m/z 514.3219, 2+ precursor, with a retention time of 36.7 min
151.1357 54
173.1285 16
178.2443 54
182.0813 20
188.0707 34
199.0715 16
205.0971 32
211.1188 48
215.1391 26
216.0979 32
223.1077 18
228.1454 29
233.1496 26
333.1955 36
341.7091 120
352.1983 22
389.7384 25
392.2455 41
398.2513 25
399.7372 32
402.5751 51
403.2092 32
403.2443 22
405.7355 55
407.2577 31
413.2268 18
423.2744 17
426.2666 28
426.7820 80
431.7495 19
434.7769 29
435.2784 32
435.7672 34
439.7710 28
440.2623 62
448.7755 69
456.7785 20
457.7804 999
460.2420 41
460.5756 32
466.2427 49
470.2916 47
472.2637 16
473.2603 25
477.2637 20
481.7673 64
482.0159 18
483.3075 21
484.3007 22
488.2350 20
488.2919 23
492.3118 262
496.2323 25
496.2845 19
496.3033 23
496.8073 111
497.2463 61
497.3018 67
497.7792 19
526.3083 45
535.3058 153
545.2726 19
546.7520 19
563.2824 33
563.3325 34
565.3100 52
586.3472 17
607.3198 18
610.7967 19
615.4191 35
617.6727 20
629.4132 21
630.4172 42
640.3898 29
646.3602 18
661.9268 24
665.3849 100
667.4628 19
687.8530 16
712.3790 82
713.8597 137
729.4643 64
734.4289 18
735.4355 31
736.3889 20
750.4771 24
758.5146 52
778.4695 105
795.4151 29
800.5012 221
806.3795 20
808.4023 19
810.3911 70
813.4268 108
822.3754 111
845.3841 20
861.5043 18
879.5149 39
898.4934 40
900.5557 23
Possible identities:
- ARANLRLTL (almost certain, 99%)
Chemical formula: C44H82N16O12 | Monoisotopic mass: 1026.6298 Da | Mass error: -0.5 ppm | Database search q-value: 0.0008
Ion assignments: 211.1188 [b2-NH3], 215.1391 [y2-H2O], 228.1454 [b2], 233.1496 [y2], 333.1955 [b6-NH3²⁺], 341.7091 [b6²⁺], 389.7384 [b7-NH3²⁺], 398.2513 [b7²⁺], 413.2268 [b4], 439.7710 [b8-H2O²⁺], 440.2623 [b8-NH3²⁺], 448.7755 [b8²⁺], 470.2916 [y8-NH3²⁺], 526.3083 [b5], 615.4191 [y5], 665.3849 [b6-NH3], 729.4643 [y6], 778.4695 [b7-NH3], 800.5012 [y7], 879.5149 [b8-NH3]
Apparently also in the isolation window: SQTFVNPHV, charge 2, m/z 514.76; its peaks: 216.0979 [b2], 352.1983 [y3], 466.2427 [y4], 563.2824 [b5], 565.3100 [y5], 712.3790 [y6], 813.4268 [y7]

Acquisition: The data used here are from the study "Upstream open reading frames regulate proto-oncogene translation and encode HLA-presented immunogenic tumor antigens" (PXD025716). Origin (species): Homo sapiens. Sample details: material: CD34-enriched hematopoietic progenitor cells from mobilized blood; clinical group: benign (no hematological malignancy); extract: HLA class I peptides (W6/32 immunoaffinity); method: nano-LC-MS/MS, Orbitrap Fusion Lumos, CID, positive. The peptides went into the measurement without being digested by a protease. Fragmentation was done with CID.